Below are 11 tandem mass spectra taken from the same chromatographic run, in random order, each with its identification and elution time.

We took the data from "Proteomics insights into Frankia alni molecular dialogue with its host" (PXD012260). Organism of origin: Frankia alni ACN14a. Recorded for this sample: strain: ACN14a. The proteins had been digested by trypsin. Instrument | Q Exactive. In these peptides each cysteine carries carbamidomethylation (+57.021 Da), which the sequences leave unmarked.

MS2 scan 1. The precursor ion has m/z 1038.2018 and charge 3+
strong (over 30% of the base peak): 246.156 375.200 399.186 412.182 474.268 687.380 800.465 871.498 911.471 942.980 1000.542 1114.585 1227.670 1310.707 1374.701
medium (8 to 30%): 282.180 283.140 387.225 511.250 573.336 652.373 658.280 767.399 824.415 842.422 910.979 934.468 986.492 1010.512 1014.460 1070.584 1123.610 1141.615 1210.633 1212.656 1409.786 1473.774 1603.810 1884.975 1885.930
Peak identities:
y10 1114.59
y8 871.50
y6 687.38
y17++ 942.98
y11 1227.67
y4 474.27
y7 800.47
y3 375.20
y2 246.16
y12 1374.70
y9 1000.54
y12-CH4SO 1310.71
int. PGQE 412.18
int. PSVD 399.19
int. PGQ 283.14
b3-H2O 282.18
y5 573.34
b13-H2O 1210.63
y13 1473.77
int. PGQEV 511.25
b11-H2O 1010.51
b12 1141.62
y17-NH3++ 934.47
b8-H2O 767.40
y17-CH4SO++ 910.98
b4 387.23
b19 1885.93
b12-H2O 1123.61
y18++ 986.49
b7-H2O 652.37
What it could be:
  VTVSPSVDVGSLSPGQEVM(ox)LNEALNVVEAR	0.98
RT (min): 57.4

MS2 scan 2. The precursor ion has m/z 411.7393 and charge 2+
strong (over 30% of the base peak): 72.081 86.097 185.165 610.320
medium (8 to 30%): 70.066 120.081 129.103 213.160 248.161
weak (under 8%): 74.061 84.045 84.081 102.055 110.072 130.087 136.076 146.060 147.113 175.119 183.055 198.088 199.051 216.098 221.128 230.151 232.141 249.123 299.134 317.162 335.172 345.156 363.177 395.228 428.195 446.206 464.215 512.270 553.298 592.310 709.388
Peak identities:
L/I immonium 86.10
a2 185.17
y6 610.32
V immonium 72.08
b2 213.16
y2 248.16
y1-H2O 129.10
F immonium 120.08
y1 147.11
y3 395.23
K-NH3 immonium 84.08
int. GGT 216.10
y2-H2O 230.15
y1-NH3 130.09
y6-H2O 592.31
y7 709.39
T immonium 74.06
int. TF 249.12
y5 553.30
int. GGT-H2O 198.09
int. TF-CO 221.13
What it could be:
  LVGGTFTK	0.99
RT (min): 25.5

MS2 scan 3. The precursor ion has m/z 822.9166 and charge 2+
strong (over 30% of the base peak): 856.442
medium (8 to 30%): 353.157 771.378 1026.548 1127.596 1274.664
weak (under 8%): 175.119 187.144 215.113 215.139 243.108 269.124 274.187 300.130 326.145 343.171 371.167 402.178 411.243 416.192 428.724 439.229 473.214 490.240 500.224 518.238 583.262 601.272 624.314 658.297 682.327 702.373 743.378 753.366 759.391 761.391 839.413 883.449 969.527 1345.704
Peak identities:
y8 856.44
y11 1127.60
y10 1026.55
y12 1274.66
b10-H2O 771.38
b6-H2O 353.16
y9 969.53
a6 343.17
b6 371.17
b7-H2O 500.22
y1 175.12
y7 759.39
b4 243.11
y8-NH3 839.41
a7 490.24
b9-H2O 658.30
b8-H2O 601.27
b5 300.13
y3 411.24
int. PGGAYH 583.26
y13 1345.70
y6 702.37
a4 215.11
b7 518.24
y2 274.19
What it could be:
  GAGGGAFTGLPGGAYHVR	0.99
RT (min): 37.2

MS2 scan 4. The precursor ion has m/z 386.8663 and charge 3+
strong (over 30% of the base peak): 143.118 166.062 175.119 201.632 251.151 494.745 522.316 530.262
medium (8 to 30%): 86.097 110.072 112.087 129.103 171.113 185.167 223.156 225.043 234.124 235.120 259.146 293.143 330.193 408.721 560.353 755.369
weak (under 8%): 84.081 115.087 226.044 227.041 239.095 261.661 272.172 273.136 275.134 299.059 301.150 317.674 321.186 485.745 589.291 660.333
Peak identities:
y10++ 530.26
y9++ 494.75
y1 175.12
a2 143.12
y7++ 408.72
b2 171.11
R-NH3 immonium 112.09
y6 660.33
y5 589.29
What it could be:
  VAGDRAGEVER	0.99
RT (min): 9.6

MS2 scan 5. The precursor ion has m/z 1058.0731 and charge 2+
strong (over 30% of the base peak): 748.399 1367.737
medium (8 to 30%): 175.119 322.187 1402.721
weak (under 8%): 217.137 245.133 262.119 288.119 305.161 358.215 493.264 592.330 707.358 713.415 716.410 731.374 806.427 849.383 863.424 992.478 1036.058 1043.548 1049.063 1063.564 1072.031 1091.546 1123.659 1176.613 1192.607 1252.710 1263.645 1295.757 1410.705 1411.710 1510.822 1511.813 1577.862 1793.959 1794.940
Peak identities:
y6 748.40
b12 1367.74
y2 322.19
y12 1402.72
y1 175.12
b6 713.42
b16 1793.96
b11 1252.71
precursor-H2O++ 1049.06
b2 245.13
y7 863.42
y6-NH3 731.37
b3 358.22
a2 217.14
y2-NH3 305.16
b14 1577.86
y9 1091.55
b10 1123.66
y8 992.48
What it could be:
  MLIAQRPTLVEDPISEFR	0.90
Likely also present: TADAGNYRPGQELTGEVFAEGTVVDVTGTSK (3+, m/z 1057.18): b3 288.12, y5 493.26, y6 592.33, y7 707.36, y8 806.43, b8 849.38, y11 1063.56, y12 1192.61, y13 1263.65, y14 1410.71
RT (min): 53.0

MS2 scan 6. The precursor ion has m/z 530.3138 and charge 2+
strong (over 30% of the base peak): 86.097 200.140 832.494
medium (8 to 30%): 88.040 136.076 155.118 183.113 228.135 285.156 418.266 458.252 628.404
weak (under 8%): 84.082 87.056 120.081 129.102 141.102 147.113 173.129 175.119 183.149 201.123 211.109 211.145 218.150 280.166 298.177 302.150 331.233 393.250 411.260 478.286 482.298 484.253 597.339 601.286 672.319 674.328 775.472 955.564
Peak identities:
a2 200.14
L/I immonium 86.10
y8 832.49
y6 628.40
b2 228.14
b3 285.16
y4 418.27
y1-H2O 129.10
F immonium 120.08
int. PLS 298.18
y2 218.15
int. PLS-H2O 280.17
K-NH3 immonium 84.08
y3 331.23
y7 775.47
y1 147.11
int. GFP 302.15
int. PL 211.15
int. PLSLA 482.30
int. PL-CO 183.15
y2-NH3 201.12
a1 87.06
int. PLSL 411.26
b2-NH3 211.11
What it could be:
  NIGFPLSLAK	0.99
RT (min): 53.9

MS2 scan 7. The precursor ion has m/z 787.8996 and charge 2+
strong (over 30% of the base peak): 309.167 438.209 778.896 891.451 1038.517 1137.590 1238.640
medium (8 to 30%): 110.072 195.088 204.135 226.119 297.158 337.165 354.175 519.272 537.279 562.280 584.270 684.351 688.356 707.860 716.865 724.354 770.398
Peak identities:
precursor-H2O++ 778.90
y9 1038.52
y11 1238.64
y10 1137.59
a4 309.17
b5 438.21
y8 891.45
b4 337.17
b6-H2O 519.27
H immonium 110.07
b6 537.28
y13-H2O++ 707.86
y13++ 716.87
int. GH 195.09
y2 204.14
y12++ 688.36
b7 684.35
What it could be:
  AAGHTVFVTSRDEGK	0.99
RT (min): 15.6

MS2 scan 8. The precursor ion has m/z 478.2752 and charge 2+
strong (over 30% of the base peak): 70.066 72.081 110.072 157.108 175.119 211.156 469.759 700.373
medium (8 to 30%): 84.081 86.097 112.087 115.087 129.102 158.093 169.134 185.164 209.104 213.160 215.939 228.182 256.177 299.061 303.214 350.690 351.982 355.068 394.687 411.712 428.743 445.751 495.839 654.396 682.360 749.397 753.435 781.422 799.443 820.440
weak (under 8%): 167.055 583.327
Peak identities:
y1 175.12
y7 700.37
precursor-NH3++ 469.76
V immonium 72.08
P immonium 70.07
y1-H2O 157.11
y7++ 350.69
R-NH3 immonium 112.09
b7 682.36
a8 753.44
b2 256.18
a2 228.18
y8 799.44
y1-NH3 158.09
b8 781.42
What it could be:
  RVPGASNVR	0.99
RT (min): 10.1

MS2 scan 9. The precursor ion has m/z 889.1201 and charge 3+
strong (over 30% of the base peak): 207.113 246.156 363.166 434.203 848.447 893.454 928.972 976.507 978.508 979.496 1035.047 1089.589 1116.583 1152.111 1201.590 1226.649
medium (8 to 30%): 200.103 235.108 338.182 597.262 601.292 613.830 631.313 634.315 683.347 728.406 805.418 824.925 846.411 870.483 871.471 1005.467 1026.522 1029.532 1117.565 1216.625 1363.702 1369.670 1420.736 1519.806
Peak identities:
y18++ 978.51
y19++ 1035.05
y17++ 928.97
y20++ 1116.58
y9 976.51
y16++ 893.45
b3 363.17
y10 1089.59
b4 434.20
y8 848.45
b22-H2O++ 1201.59
y11 1226.65
y2 246.16
a2 207.11
y13 1420.74
y11++ 613.83
b2 235.11
y6 634.32
b5 597.26
int. AQ 200.10
y14 1519.81
y15++ 824.93
y12 1363.70
What it could be:
  YAQAYIVAHEVGHHLQTLTGTEAR	0.99
RT (min): 43.6

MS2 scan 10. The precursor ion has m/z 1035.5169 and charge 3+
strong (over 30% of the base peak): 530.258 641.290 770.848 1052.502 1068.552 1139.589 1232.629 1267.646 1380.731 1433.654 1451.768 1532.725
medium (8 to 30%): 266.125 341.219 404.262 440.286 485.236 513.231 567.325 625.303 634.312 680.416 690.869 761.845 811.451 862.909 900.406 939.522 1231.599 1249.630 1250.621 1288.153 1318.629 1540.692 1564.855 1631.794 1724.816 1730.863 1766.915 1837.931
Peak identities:
y10 1267.65
y24++ 1232.63
y9 1139.59
b5 641.29
y12 1451.77
y11 1380.73
y8 1068.55
b16++ 770.85
b10 1052.50
b16 1540.69
y4 567.33
y10-NH3 1250.62
b4 513.23
y6 811.45
y3 404.26
b18 1724.82
y25-NH3++ 1288.15
y5 680.42
y10-H2O 1249.63
int. HQ 266.13
b16-H2O++ 761.85
a4 485.24
y13 1564.86
y15 1766.92
b18++ 862.91
y11++ 690.87
What it could be:
  IMMHQPSGGIGGTASDIAIQAEQMLYTKR	0.99
Likely also present: VAGIVVVDSPVQEFTPEER (2+, m/z 1036.04): b4 341.22, b5 440.29, y4 530.26, y10 1231.60, y11 1318.63, y12 1433.65, y13 1532.73, y14 1631.79, y15 1730.86
RT (min): 54.5

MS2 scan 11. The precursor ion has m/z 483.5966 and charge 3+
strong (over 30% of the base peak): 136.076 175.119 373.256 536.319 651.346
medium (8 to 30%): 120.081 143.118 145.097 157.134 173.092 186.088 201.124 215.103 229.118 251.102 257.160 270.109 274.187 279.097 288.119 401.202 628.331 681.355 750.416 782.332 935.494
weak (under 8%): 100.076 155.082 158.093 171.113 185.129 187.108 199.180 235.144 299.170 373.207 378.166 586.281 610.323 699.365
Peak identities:
y5 651.35
y4 536.32
y1 175.12
y3 373.26
Y immonium 136.08
y2 274.19
b3 288.12
y9 935.49
y6 750.42
b3-H2O 270.11
int. DY-CO 251.10
a2 145.10
y2-NH3 257.16
int. DL-CO 201.12
b2 173.09
int. DL 229.12
b4 401.20
b7 628.33
int. LG-CO 143.12
int. VD 215.10
int. DY 279.10
int. GGA 186.09
b8-H2O 681.36
b8 699.37
int. VDY 378.17
b2-H2O 155.08
int. LG 171.11
a4 373.21
y1-NH3 158.09
int. LGGA 299.17
b7-H2O 610.32
int. VD-CO 187.11
What it could be:
  ATDLLGGAVDYVVR	0.99
RT (min): 54.8